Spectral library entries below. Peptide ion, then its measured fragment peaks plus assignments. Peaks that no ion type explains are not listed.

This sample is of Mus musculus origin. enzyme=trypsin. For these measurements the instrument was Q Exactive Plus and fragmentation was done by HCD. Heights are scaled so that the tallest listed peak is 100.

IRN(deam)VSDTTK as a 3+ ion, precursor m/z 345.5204
(72.081,72.1) = imm V
(74.061,100.0) = y1²⁺
(84.081,99.3) = imm K-NH3
(86.097,87.5) = imm L/I
(88.040,16.1) = imm D
(112.087,3.4) = imm R-NH3
(129.102,88.9) = y1-H2O
(130.086,38.2) = y1-NH3
(147.113,53.0) = y1
(187.107,10.3) = internal VS
(193.113,19.8) = b3²⁺
(203.066,7.6) = internal SD
(230.150,11.1) = y2-H2O
(248.160,32.2) = y2
(253.165,12.1) = b2-NH3
(270.192,8.7) = b2
(272.134,3.8) = internal RN(deam)
(331.198,8.4) = y3-H2O
(349.207,27.9) = y3
(385.219,95.4) = b3
(446.223,7.8) = y4-H2O
(452.229,7.2) = y8-H2O²⁺
(456.291,16.4) = a4
(461.235,7.6) = y8²⁺
(464.233,31.9) = y4
(484.288,30.5) = b4
(533.254,9.5) = y5-H2O
(551.266,22.1) = y5
(571.316,4.0) = b5
Confidence: confident, 99%